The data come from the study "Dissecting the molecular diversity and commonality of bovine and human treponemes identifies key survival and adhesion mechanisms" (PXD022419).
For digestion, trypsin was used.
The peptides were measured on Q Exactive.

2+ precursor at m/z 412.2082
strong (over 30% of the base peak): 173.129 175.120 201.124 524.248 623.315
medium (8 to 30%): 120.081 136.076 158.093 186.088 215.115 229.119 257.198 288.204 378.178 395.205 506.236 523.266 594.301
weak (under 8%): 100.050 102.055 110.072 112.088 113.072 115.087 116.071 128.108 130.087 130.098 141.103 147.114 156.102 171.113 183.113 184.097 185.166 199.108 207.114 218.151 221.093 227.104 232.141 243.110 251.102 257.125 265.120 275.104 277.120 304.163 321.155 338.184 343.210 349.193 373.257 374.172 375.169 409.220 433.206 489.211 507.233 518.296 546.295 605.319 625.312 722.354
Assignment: DLANAYR via the M+1 peak [leaning, 75%]; else TPEFMAK [doubtful, 15%]
Observed mass: 822.402 Da (M+1 peak)
Ion assignments (first sequence): a2 201.124, y1 175.120, y5 594.301, Y immonium 136.076, y1-NH3 158.093, b2 229.119, y4-NH3 506.236, y4 523.266, R-NH3 immonium 112.088, y2-NH3 321.155, internal ANA 257.125, y3 409.220, y2 338.184